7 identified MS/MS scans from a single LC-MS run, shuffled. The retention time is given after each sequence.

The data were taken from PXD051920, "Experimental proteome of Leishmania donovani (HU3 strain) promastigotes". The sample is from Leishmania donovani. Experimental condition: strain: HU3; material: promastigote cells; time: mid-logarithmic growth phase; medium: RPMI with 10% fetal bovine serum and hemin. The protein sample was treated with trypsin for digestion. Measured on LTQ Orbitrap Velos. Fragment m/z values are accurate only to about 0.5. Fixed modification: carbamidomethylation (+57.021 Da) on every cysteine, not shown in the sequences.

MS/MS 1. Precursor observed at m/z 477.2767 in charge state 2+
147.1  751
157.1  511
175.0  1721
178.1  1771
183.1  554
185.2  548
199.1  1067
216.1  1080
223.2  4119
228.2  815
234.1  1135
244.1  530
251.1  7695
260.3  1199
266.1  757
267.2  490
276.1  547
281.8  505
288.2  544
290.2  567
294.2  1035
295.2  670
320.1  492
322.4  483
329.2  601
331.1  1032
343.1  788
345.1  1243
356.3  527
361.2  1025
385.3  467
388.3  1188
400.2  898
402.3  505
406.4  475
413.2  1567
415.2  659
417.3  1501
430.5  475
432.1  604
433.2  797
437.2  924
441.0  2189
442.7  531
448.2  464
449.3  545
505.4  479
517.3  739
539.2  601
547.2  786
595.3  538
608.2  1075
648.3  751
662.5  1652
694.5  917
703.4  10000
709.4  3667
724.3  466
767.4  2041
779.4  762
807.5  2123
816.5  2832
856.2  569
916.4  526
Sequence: HLGETGVLK (prob. 0.99)
Ion assignments:
147.1  751 y1+
157.1  511 ?
175.0  1721 ?
178.1  1771 ?
183.1  554 ?
185.2  548 ?
199.1  1067 ?
216.1  1080 ?
223.2  4119 a2+
228.2  815 ?
234.1  1135 b2-NH3+
244.1  530 ?
251.1  7695 b2+
260.3  1199 y2+
266.1  757 ?
267.2  490 ?
276.1  547 ?
281.8  505 ?
288.2  544 ?
290.2  567 b3-H2O+
294.2  1035 ?
295.2  670 ?
320.1  492 ?
322.4  483 ?
329.2  601 ?
331.1  1032 ?
343.1  788 ?
345.1  1243 ?
356.3  527 ?
361.2  1025 ?
385.3  467 ?
388.3  1188 ?
400.2  898 ?
402.3  505 ?
406.4  475 ?
413.2  1567 ?
415.2  659 ?
417.3  1501 ?
430.5  475 ?
432.1  604 ?
433.2  797 ?
437.2  924 b4+
441.0  2189 ?
442.7  531 ?
448.2  464 ?
449.3  545 ?
505.4  479 ?
517.3  739 y5+
539.2  601 ?
547.2  786 ?
595.3  538 b6+
608.2  1075 ?
648.3  751 ?
662.5  1652 ?
694.5  917 b7+
703.4  10000 y7+
709.4  3667 ?
724.3  466 ?
767.4  2041 ?
779.4  762 a8+
807.5  2123 b8+
816.5  2832 y8+
856.2  569 ?
916.4  526 ?
RT: 39.8 min

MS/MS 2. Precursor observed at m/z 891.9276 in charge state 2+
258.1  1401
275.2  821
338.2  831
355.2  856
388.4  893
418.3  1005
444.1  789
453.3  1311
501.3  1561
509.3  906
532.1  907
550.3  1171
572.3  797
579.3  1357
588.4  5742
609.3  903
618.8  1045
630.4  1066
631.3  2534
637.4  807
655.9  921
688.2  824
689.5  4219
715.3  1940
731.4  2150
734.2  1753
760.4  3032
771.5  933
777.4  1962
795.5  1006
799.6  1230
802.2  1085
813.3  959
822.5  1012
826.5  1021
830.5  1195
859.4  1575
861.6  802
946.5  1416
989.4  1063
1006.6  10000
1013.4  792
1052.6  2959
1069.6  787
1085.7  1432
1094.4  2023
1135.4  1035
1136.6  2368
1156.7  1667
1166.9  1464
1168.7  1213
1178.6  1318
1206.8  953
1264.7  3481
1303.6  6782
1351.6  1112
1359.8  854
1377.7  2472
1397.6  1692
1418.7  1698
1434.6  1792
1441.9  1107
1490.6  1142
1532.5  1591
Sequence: SYDNPAEMWTSLLQK (prob. 0.99)
Ion assignments:
258.1  1401 y2-NH3+
275.2  821 y2+
338.2  831 a3+
355.2  856 ?
388.4  893 y3+
418.3  1005 ?
444.1  789 ?
453.3  1311 ?
501.3  1561 y4+
509.3  906 ?
532.1  907 ?
550.3  1171 ?
572.3  797 ?
579.3  1357 ?
588.4  5742 y5+
609.3  903 ?
618.8  1045 ?
630.4  1066 b6-H2O+
631.3  2534 b6-NH3+
637.4  807 ?
655.9  921 ?
688.2  824 ?
689.5  4219 y6+
715.3  1940 ?
731.4  2150 ?
734.2  1753 ?
760.4  3032 b7-NH3+
771.5  933 ?
777.4  1962 b7+
795.5  1006 ?
799.6  1230 ?
802.2  1085 ?
813.3  959 ?
822.5  1012 ?
826.5  1021 ?
830.5  1195 ?
859.4  1575 ?
861.6  802 ?
946.5  1416 ?
989.4  1063 ?
1006.6  10000 y8+
1013.4  792 ?
1052.6  2959 ?
1069.6  787 ?
1085.7  1432 ?
1094.4  2023 b9+
1135.4  1035 y9+
1136.6  2368 ?
1156.7  1667 ?
1166.9  1464 ?
1168.7  1213 ?
1178.6  1318 b10-NH3+
1206.8  953 y10+
1264.7  3481 b11-H2O+
1303.6  6782 y11+
1351.6  1112 ?
1359.8  854 ?
1377.7  2472 b12-H2O+
1397.6  1692 ?
1418.7  1698 ?
1434.6  1792 ?
1441.9  1107 ?
1490.6  1142 b13-H2O+
1532.5  1591 y13+
RT: 172.0 min

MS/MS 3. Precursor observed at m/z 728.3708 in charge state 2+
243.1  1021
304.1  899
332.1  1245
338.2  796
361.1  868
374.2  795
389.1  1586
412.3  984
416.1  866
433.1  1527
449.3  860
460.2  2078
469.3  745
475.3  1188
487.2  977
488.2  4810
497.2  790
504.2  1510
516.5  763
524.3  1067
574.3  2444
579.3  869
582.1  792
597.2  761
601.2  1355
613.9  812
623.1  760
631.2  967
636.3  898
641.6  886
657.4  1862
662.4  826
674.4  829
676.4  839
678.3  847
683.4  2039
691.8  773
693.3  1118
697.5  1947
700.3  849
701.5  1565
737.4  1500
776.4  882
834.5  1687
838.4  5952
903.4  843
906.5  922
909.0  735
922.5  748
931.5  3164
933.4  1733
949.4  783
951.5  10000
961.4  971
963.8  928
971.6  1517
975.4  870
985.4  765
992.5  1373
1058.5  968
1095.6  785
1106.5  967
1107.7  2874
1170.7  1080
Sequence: QGYGVLTYVNGER (prob. 0.99)
Ion assignments:
243.1  1021 ?
304.1  899 y2+
332.1  1245 b3-NH3+
338.2  796 ?
361.1  868 y3+
374.2  795 ?
389.1  1586 b4-NH3+
412.3  984 ?
416.1  866 ?
433.1  1527 ?
449.3  860 ?
460.2  2078 ?
469.3  745 ?
475.3  1188 y4+
487.2  977 b5-H2O+
488.2  4810 b5-NH3+
497.2  790 ?
504.2  1510 ?
516.5  763 ?
524.3  1067 ?
574.3  2444 y5+
579.3  869 ?
582.1  792 ?
597.2  761 ?
601.2  1355 b6-NH3+
613.9  812 ?
623.1  760 ?
631.2  967 ?
636.3  898 ?
641.6  886 ?
657.4  1862 ?
662.4  826 ?
674.4  829 ?
676.4  839 ?
678.3  847 ?
683.4  2039 ?
691.8  773 ?
693.3  1118 ?
697.5  1947 ?
700.3  849 ?
701.5  1565 b7-H2O+
737.4  1500 y6+
776.4  882 ?
834.5  1687 ?
838.4  5952 y7+
903.4  843 ?
906.5  922 ?
909.0  735 ?
922.5  748 ?
931.5  3164 ?
933.4  1733 ?
949.4  783 ?
951.5  10000 y8+
961.4  971 ?
963.8  928 ?
971.6  1517 ?
975.4  870 ?
985.4  765 ?
992.5  1373 ?
1058.5  968 ?
1095.6  785 b10+
1106.5  967 ?
1107.7  2874 y10+
1170.7  1080 ?
RT: 119.3 min

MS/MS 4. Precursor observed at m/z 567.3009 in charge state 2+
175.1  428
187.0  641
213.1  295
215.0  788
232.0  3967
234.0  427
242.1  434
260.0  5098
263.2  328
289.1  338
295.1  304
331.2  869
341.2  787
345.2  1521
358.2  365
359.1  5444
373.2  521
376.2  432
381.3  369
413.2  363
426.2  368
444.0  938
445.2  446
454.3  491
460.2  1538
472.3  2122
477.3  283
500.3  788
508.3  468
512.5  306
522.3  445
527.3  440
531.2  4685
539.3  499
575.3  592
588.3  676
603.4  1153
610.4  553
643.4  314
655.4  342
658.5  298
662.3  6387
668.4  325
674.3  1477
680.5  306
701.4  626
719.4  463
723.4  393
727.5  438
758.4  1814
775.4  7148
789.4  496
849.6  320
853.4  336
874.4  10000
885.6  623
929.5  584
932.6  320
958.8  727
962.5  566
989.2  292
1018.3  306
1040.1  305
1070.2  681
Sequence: CVVLMADGIR (prob. 0.99)
Ion assignments:
175.1  428 y1+
187.0  641 ?
213.1  295 ?
215.0  788 ?
232.0  3967 a2+
234.0  427 ?
242.1  434 b2-H2O+
260.0  5098 b2+
263.2  328 ?
289.1  338 ?
295.1  304 ?
331.2  869 a3+
341.2  787 b3-H2O+
345.2  1521 y3+
358.2  365 ?
359.1  5444 b3+
373.2  521 ?
376.2  432 ?
381.3  369 ?
413.2  363 ?
426.2  368 ?
444.0  938 ?
445.2  446 ?
454.3  491 b4-H2O+
460.2  1538 y4+
472.3  2122 b4+
477.3  283 ?
500.3  788 ?
508.3  468 ?
512.5  306 ?
522.3  445 ?
527.3  440 ?
531.2  4685 y5+
539.3  499 ?
575.3  592 ?
588.3  676 ?
603.4  1153 b5+
610.4  553 ?
643.4  314 ?
655.4  342 ?
658.5  298 ?
662.3  6387 y6+
668.4  325 ?
674.3  1477 b6+
680.5  306 ?
701.4  626 ?
719.4  463 ?
723.4  393 ?
727.5  438 ?
758.4  1814 y7-NH3+
775.4  7148 y7+
789.4  496 b7+
849.6  320 ?
853.4  336 ?
874.4  10000 y8+
885.6  623 ?
929.5  584 ?
932.6  320 ?
958.8  727 ?
962.5  566 ?
989.2  292 ?
1018.3  306 ?
1040.1  305 ?
1070.2  681 ?
RT: 106.7 min

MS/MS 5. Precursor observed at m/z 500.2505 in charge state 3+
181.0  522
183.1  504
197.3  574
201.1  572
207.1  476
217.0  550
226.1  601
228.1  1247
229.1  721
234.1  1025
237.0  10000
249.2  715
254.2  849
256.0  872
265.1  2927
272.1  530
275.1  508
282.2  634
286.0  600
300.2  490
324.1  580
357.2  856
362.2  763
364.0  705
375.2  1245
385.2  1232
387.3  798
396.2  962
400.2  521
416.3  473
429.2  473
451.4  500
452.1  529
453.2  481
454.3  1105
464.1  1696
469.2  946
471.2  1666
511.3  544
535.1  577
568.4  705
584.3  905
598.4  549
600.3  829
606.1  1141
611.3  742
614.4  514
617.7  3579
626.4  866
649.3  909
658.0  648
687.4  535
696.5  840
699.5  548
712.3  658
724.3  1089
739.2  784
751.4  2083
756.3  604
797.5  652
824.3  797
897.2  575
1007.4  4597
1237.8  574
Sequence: TYVKPADDMMISK (prob. 0.99)
Ion assignments:
181.0  522 ?
183.1  504 ?
197.3  574 ?
201.1  572 ?
207.1  476 ?
217.0  550 y2-NH3+
226.1  601 ?
228.1  1247 ?
229.1  721 ?
234.1  1025 y2+
237.0  10000 a2+
249.2  715 ?
254.2  849 ?
256.0  872 ?
265.1  2927 b2+
272.1  530 ?
275.1  508 ?
282.2  634 ?
286.0  600 ?
300.2  490 ?
324.1  580 ?
357.2  856 ?
362.2  763 ?
364.0  705 b3+
375.2  1245 ?
385.2  1232 ?
387.3  798 ?
396.2  962 ?
400.2  521 ?
416.3  473 ?
429.2  473 ?
451.4  500 ?
452.1  529 ?
453.2  481 ?
454.3  1105 ?
464.1  1696 ?
469.2  946 ?
471.2  1666 ?
511.3  544 b9++
535.1  577 ?
568.4  705 ?
584.3  905 ?
598.4  549 ?
600.3  829 ?
606.1  1141 ?
611.3  742 ?
614.4  514 ?
617.7  3579 y11++
626.4  866 ?
649.3  909 ?
658.0  648 ?
687.4  535 ?
696.5  840 ?
699.5  548 y12++
712.3  658 ?
724.3  1089 y6+
739.2  784 ?
751.4  2083 ?
756.3  604 ?
797.5  652 ?
824.3  797 ?
897.2  575 ?
1007.4  4597 y9+
1237.8  574 ?
RT: 77.1 min

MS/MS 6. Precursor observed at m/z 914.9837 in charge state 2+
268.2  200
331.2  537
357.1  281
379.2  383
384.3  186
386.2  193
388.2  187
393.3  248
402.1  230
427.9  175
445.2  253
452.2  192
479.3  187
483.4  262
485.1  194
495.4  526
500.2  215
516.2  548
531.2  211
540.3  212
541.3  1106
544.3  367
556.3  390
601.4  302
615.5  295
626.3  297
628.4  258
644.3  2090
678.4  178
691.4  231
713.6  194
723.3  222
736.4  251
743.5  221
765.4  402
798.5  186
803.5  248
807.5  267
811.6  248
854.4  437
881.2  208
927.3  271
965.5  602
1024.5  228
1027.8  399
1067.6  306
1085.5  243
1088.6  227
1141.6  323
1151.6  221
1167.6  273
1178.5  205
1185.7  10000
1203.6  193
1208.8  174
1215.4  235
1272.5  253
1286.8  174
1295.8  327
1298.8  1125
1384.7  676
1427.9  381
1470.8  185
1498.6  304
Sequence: AMEAQLPLATSTAVNPSK (prob. 0.99)
Ion assignments:
268.2  200 ?
331.2  537 y3+
357.1  281 ?
379.2  383 ?
384.3  186 ?
386.2  193 ?
388.2  187 ?
393.3  248 ?
402.1  230 ?
427.9  175 ?
445.2  253 y4+
452.2  192 ?
479.3  187 ?
483.4  262 ?
485.1  194 ?
495.4  526 ?
500.2  215 ?
516.2  548 ?
531.2  211 b5+
540.3  212 ?
541.3  1106 ?
544.3  367 y5+
556.3  390 ?
601.4  302 ?
615.5  295 y6+
626.3  297 b6-H2O+
628.4  258 ?
644.3  2090 b6+
678.4  178 ?
691.4  231 ?
713.6  194 ?
723.3  222 b7-H2O+
736.4  251 ?
743.5  221 ?
765.4  402 ?
798.5  186 ?
803.5  248 y8+
807.5  267 ?
811.6  248 ?
854.4  437 b8+
881.2  208 ?
927.3  271 ?
965.5  602 ?
1024.5  228 ?
1027.8  399 ?
1067.6  306 ?
1085.5  243 a11+
1088.6  227 y11+
1141.6  323 ?
1151.6  221 ?
1167.6  273 y12-H2O+
1178.5  205 ?
1185.7  10000 y12+
1203.6  193 ?
1208.8  174 ?
1215.4  235 ?
1272.5  253 ?
1286.8  174 ?
1295.8  327 ?
1298.8  1125 y13+
1384.7  676 b14+
1427.9  381 ?
1470.8  185 ?
1498.6  304 b15+
RT: 116.2 min

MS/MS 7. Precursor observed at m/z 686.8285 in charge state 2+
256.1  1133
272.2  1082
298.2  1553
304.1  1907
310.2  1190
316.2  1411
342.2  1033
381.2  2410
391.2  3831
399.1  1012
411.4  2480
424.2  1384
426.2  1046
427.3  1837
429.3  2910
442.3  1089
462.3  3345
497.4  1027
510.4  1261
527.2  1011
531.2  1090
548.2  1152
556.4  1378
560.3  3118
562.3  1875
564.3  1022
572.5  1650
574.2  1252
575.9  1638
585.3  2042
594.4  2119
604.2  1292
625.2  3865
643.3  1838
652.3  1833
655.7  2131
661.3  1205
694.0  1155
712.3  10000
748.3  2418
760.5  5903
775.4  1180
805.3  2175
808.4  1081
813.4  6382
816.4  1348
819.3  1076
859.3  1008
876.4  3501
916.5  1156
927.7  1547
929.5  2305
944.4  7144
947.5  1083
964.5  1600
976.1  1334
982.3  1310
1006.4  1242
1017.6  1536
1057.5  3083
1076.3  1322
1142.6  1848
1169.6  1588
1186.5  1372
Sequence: SVELMTSYASER (prob. 0.99)
Ion assignments:
256.1  1133 ?
272.2  1082 ?
298.2  1553 b3-H2O+
304.1  1907 y2+
310.2  1190 ?
316.2  1411 b3+
342.2  1033 ?
381.2  2410 ?
391.2  3831 y3+
399.1  1012 ?
411.4  2480 ?
424.2  1384 ?
426.2  1046 ?
427.3  1837 ?
429.3  2910 b4+
442.3  1089 ?
462.3  3345 y4+
497.4  1027 ?
510.4  1261 ?
527.2  1011 ?
531.2  1090 ?
548.2  1152 ?
556.4  1378 ?
560.3  3118 b5+
562.3  1875 ?
564.3  1022 ?
572.5  1650 ?
574.2  1252 ?
575.9  1638 ?
585.3  2042 ?
594.4  2119 ?
604.2  1292 ?
625.2  3865 y5+
643.3  1838 b6-H2O+ or y11++
652.3  1833 ?
655.7  2131 ?
661.3  1205 b6+
694.0  1155 ?
712.3  10000 y6+
748.3  2418 b7+
760.5  5903 ?
775.4  1180 ?
805.3  2175 ?
808.4  1081 ?
813.4  6382 y7+
816.4  1348 ?
819.3  1076 ?
859.3  1008 ?
876.4  3501 ?
916.5  1156 ?
927.7  1547 ?
929.5  2305 ?
944.4  7144 y8+
947.5  1083 ?
964.5  1600 b9-H2O+
976.1  1334 ?
982.3  1310 ?
1006.4  1242 ?
1017.6  1536 ?
1057.5  3083 y9+
1076.3  1322 ?
1142.6  1848 ?
1169.6  1588 ?
1186.5  1372 y10+
RT: 97.1 min